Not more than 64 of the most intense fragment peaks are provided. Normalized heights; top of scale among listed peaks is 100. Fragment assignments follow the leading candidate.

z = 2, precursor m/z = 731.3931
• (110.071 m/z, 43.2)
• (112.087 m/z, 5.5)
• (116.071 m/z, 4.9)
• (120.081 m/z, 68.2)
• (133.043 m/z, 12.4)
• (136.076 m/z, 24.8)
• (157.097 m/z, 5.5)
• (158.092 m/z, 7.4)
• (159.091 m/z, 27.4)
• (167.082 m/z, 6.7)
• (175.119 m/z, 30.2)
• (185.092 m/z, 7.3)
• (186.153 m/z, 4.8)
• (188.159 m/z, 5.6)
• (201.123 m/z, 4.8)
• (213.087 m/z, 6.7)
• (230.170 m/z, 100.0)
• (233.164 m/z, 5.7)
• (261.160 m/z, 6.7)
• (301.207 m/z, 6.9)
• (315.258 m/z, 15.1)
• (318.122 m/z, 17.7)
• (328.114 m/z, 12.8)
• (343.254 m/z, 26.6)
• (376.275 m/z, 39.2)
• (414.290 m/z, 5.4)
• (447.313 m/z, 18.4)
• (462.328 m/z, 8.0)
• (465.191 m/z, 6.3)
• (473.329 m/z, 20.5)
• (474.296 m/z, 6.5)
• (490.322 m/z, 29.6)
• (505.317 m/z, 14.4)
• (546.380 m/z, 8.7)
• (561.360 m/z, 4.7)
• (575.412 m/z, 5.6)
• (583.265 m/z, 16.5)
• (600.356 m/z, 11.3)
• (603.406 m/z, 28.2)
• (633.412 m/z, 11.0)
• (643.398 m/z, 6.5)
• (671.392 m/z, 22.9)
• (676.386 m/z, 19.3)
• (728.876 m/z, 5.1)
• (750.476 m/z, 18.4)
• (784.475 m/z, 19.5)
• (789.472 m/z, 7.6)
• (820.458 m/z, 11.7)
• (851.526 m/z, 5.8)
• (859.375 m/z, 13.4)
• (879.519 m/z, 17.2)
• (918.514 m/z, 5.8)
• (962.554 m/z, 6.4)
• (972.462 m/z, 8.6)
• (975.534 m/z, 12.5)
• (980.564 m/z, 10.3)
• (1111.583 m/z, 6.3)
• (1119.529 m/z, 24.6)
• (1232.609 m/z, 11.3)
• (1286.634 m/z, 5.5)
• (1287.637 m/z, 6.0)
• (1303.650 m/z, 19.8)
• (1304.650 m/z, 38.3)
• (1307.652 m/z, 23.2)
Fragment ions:
imm. R-17: 112.09
imm. F: 120.08
imm. C(cam): 133.04
y(1)-17: 158.09
y(1): 175.12
whole tag: 230.17
a(1): 315.26
y(2)-17: 318.12
b(1): 343.25
a(2): 462.33
y(3)-17: 465.19
b(2): 490.32
a(3): 575.41
y(4): 583.27
b(3): 603.41
b(4): 750.48
a(5): 851.53
y(6): 859.38
b(5): 879.52
b(6)-18: 962.55
y(7): 972.46
b(6): 980.56
y(8): 1119.53
Proposed sequence: (+229.16)-LFIFETFC(+57.02)R
Confidence: confident
Could also be: none found
Precursor error: +1.9 ppm | Share of listed intensity explained: 47% | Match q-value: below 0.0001 | Protein: Eukaryotic translation initiation factor 3 subunit E (Eif3e, P60229) | Measured neutral mass: 1460.772 Da

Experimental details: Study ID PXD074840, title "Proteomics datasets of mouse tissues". Origin (species): Mus musculus. The sample: strain: C57BL/6N; sex: male and female mixed in TMT set. Digestion: trypsin. Fragmentation: HCD; instrument: Orbitrap Exploris 240.